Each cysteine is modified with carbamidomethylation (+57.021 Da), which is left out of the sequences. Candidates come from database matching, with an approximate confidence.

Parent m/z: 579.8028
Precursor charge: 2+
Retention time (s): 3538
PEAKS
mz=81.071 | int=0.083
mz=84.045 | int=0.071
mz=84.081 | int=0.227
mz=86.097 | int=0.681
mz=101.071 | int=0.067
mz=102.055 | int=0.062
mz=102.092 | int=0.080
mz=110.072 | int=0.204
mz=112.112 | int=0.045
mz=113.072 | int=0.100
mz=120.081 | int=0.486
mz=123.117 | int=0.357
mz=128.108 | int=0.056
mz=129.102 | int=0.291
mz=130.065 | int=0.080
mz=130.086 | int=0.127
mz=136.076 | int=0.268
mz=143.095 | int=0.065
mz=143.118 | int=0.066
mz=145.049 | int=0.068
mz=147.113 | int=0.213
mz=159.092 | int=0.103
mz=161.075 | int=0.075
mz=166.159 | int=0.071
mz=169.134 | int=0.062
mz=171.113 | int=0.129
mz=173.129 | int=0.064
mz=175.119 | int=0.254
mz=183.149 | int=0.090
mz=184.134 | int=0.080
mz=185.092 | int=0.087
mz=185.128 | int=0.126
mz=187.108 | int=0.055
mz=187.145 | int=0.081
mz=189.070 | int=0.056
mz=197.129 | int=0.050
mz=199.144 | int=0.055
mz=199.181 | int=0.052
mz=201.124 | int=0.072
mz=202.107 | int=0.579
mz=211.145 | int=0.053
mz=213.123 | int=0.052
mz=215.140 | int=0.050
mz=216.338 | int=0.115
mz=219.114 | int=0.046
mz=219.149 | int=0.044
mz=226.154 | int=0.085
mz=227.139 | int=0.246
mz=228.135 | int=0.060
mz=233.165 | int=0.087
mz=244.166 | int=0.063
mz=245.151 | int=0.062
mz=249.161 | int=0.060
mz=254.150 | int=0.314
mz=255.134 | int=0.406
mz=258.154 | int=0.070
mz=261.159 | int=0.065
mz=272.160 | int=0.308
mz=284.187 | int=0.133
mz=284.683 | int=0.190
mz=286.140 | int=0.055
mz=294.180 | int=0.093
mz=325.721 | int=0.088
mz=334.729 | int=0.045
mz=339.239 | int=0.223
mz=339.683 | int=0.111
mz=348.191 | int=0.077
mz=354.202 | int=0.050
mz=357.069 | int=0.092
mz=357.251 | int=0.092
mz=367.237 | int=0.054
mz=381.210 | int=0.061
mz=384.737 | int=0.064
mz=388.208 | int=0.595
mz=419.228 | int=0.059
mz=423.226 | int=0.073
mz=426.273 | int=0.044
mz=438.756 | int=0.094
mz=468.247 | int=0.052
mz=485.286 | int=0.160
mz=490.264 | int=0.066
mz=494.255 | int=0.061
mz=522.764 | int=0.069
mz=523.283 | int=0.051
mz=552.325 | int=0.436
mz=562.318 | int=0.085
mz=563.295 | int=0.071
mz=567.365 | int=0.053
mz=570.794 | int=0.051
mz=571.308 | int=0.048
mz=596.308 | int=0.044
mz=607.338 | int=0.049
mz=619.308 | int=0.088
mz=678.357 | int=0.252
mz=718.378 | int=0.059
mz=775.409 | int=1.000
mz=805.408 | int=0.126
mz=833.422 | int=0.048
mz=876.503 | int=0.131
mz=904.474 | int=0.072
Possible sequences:
1) (+26)-IDVSVEAASGGK (medium, 70%)
2) something else (very low, 30%)
Annotated peaks:
147.113 → y1
261.159 → y3
348.191 → y4
419.228 → y5
490.264 → y6
619.308 → y7
718.378 → y8
805.408 → y9
904.474 → y10
255.134 → b2
354.202 → b3
129.102 → y1-18
130.086 → y1-17
187.108 → y2-17
423.226 → b4-18
112.112 → a1
227.139 → a2
570.794 → precursor-18(2+)
84.045 → immonium E-18
84.081 → immonium K-17
86.097 → immonium L/I
102.055 → immonium E

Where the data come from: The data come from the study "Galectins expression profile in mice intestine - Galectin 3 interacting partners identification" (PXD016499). Organism of origin: Mus musculus. Cleaved with trypsin. The spectra were recorded with HCD fragmentation.